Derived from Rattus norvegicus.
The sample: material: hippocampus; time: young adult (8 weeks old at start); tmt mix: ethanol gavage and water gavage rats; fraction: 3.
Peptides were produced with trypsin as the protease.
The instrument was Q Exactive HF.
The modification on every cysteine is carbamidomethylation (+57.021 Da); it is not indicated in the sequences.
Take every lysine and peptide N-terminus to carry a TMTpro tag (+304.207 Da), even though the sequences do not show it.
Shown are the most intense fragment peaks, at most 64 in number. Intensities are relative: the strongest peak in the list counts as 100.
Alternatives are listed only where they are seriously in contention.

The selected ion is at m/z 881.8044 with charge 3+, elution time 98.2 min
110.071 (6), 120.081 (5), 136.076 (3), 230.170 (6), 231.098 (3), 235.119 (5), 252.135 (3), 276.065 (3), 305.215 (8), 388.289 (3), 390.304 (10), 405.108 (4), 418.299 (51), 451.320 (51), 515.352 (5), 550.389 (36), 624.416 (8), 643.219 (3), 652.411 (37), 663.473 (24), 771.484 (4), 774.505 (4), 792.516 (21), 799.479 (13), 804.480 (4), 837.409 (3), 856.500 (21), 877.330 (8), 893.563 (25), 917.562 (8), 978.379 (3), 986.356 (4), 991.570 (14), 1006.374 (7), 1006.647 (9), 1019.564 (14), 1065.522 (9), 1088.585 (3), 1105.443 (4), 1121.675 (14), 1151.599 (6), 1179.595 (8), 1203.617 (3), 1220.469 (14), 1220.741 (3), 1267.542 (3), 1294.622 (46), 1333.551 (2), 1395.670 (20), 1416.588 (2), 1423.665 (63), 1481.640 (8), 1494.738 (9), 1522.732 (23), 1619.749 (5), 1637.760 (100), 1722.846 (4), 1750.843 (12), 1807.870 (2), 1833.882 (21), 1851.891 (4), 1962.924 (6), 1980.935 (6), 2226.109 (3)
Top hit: IPHFGYCDEVDLTELVK, probability 99%
Modifications: only the fixed ones
Theoretical neutral mass: 2642.3911 Da
Intensity explained: 88%
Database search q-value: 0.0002
Source protein: Dihydrolipoamide acetyltransferase component of pyruvate dehydrogenase complex (Dbt, F7EMY8)
Precursor neutral mass: 2642.391 Da
Annotated peaks: 110.07 (immonium H), 120.08 (immonium F), 136.08 (immonium Y), 231.10 (internal-TE), 235.12 (internal-PH), 276.07 (internal-CD), 305.22 (cleaved tag), 390.30 (a1), 405.11 (internal-CDE), 418.30 (b1), 451.32 (y1), 515.35 (b2), 550.39 (y2), 624.42 (a3), 652.41 (b3), 663.47 (y3), 771.48 (a4), 774.51 (y4-H2O), 792.52 (y4), 799.48 (b4), 856.50 (b5), 893.56 (y5), 991.57 (a6), 1006.65 (y6), 1019.56 (b6), 1121.68 (y7), 1151.60 (a7), 1179.60 (b7), 1220.74 (y8), 1294.62 (b8), 1395.67 (a9), 1423.67 (b9), 1494.74 (a10), 1522.73 (b10), 1619.75 (b11-H2O), 1637.76 (b11), 1722.85 (a12), 1750.84 (b12), 1833.88 (b13-H2O), 1851.89 (b13), 1962.92 (b14-H2O), 1980.94 (b14), 2226.11 (y16)